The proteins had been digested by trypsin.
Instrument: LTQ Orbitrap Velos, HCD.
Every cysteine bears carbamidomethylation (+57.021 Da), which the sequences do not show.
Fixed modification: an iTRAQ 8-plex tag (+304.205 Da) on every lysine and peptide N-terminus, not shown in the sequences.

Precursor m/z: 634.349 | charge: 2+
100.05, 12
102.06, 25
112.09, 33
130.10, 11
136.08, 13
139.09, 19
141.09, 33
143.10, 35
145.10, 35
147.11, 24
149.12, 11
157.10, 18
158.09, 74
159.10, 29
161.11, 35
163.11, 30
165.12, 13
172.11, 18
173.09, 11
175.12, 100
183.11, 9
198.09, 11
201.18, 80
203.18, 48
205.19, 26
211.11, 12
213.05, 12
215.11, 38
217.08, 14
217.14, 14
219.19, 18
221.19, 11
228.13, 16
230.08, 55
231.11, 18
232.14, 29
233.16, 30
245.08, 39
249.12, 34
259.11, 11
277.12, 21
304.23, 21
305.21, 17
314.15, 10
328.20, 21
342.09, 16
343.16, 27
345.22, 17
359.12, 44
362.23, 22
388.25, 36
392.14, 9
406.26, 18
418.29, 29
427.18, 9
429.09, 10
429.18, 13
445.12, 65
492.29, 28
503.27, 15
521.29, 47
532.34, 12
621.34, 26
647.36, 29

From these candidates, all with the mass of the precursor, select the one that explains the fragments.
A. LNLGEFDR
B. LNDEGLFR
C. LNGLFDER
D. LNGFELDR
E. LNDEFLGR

LNDEFLGR, labeled E. Matches among the b and y ions: 3 for A, 6 for B, 3 for C, 3 for D and 8 for E.

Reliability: 99%
Marked peaks: 102.06 (Imm-E), 112.09 (Imm-R-17), 158.09 (y1-17), 175.12 (y1), 215.11 (y2-17), 232.14 (y2), 305.21 (tag ion), 328.20 (y3-17), 345.22 (y3), 359.12 (internal-NDE), 392.14 (internal-DEF), 418.29 (b1), 492.29 (y4), 532.34 (b2), 621.34 (y5), 647.36 (b3)